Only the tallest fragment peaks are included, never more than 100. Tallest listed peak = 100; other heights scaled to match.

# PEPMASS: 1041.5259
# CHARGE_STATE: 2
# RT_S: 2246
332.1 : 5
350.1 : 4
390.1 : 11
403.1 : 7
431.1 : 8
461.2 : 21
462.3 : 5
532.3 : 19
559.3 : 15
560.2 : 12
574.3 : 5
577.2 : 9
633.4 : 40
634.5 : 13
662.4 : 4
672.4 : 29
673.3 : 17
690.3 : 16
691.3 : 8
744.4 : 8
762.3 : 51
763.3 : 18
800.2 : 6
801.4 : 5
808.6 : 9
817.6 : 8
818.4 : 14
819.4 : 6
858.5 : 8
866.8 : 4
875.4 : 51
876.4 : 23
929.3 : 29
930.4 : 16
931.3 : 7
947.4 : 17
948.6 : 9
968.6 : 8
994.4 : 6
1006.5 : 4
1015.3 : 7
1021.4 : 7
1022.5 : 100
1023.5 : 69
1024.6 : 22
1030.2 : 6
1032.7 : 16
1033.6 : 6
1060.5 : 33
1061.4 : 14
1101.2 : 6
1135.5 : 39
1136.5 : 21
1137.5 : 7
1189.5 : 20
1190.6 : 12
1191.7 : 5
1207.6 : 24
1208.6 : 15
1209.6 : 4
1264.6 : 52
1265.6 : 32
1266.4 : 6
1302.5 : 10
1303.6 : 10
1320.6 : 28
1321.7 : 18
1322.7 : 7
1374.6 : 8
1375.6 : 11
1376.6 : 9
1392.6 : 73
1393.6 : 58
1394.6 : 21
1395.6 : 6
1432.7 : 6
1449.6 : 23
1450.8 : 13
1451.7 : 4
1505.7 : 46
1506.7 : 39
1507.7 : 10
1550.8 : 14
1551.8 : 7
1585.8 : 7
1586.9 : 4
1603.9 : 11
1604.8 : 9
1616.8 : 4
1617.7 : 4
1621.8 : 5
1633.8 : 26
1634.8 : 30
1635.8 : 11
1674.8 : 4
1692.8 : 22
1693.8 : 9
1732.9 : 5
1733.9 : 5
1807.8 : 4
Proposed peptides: {"EGYVQIQEIFLETAANEK": 0.99}
Modifications: none
Precursor error: +2.7 ppm
From protein: Rubrerythrin family protein (B2M23_00375, A0AAC9QQV6)
Protein positions: 37-54
Organism: Eubacterium limosum
Precursor neutral mass: 2081.037 Da
Peak assignments: [(390.1, "y3 +NEK"), (461.2, "y4 +A"), (532.3, "y5 +A"), (633.4, "y6 +T"), (762.3, "y7 +E"), (875.4, "y8 +L"), (1022.5, "y9 +F"), (1135.5, "y10 +I"), (1264.6, "y11 +E"), (1392.6, "y12 +Q"), (1505.7, "y13 +I"), (1633.8, "y14 +Q"), (817.6, "y14²⁺"), (1732.9, "y15 +V"), (866.8, "y15²⁺"), (350.1, "b3 +EGY"), (577.2, "b5 +VQ"), (690.3, "b6 +I"), (818.4, "b7 +Q"), (947.4, "b8 +E"), (1060.5, "b9 +I"), (1207.6, "b10 +F"), (1320.6, "b11 +L"), (1449.6, "b12 +E"), (1550.8, "b13 +T"), (1621.8, "b14 +A"), (1692.8, "b15 +A"), (1374.6, "y12-H2O"), (1375.6, "y12-NH3"), (1616.8, "y14-NH3"), (808.6, "y14-H2O²⁺"), (332.1, "b3-H2O"), (431.1, "b4-H2O"), (672.4, "b6-H2O"), (800.2, "b7-H2O"), (929.3, "b8-H2O"), (1189.5, "b10-H2O"), (1432.7, "b12-NH3"), (1674.8, "b15-H2O"), (662.4, "a6"), (559.3, "b5-H2O or y10-H2O²⁺"), (1032.7, "prec-H2O²⁺"), (462.3, "y4 isotope"), (634.5, "y6 isotope"), (691.3, "b6 isotope"), (763.3, "y7 isotope"), (819.4, "b7 isotope"), (876.4, "y8 isotope"), (1023.5, "y9 isotope"), (1061.4, "b9 isotope"), (1136.5, "y10 isotope"), (1208.6, "b10 isotope"), (1265.6, "y11 isotope"), (1321.7, "b11 isotope"), (1376.6, "y12-NH3 isotope"), (1393.6, "y12 isotope"), (1450.8, "b12 isotope"), (1506.7, "y13 isotope"), (1551.8, "b13 isotope"), (1617.7, "y14-NH3 isotope"), (1634.8, "y14 isotope"), (1693.8, "b15 isotope"), (1733.9, "y15 isotope")]

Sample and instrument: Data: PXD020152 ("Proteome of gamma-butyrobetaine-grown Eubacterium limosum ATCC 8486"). Sample species: Eubacterium limosum. Conditions of this sample: strain: ATCC 8486; genome: CP019962.1; material: cells; treatment: gamma-butyrobetaine as growth substrate; dose: 50 mM; medium: defined anaerobic low salt medium. Proteins were subjected to digestion with trypsin. For these measurements the instrument was Orbitrap Fusion. The fragment scans are low resolution (about ±0.5 m/z).